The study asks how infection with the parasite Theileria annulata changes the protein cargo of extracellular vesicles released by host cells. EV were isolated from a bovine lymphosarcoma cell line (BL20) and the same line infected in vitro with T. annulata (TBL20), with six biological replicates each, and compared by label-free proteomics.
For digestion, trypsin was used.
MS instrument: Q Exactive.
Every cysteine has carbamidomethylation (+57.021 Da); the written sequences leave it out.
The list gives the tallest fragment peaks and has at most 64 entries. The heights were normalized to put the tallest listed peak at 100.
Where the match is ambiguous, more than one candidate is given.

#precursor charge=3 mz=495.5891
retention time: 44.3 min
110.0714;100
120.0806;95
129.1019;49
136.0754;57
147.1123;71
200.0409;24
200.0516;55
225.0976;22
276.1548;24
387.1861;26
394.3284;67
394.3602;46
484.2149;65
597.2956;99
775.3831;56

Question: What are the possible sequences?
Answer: HSSTALLEQLEEK
Est. probability: 0.99

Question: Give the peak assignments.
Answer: 147.1123 [y1], 276.1548 [y2], 775.3831 [y6], 225.0976 [b2], 484.2149 [b5], 597.2956 [b6], 129.1019 [y1-H2O], 387.1861 [y3-H2O], 110.0714 [imm H]

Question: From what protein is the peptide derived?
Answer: Centrosomal protein of 55 kDa (CEP55, E1B8M0), residues 95 to 107.

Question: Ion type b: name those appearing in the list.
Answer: b2, b5 and b6.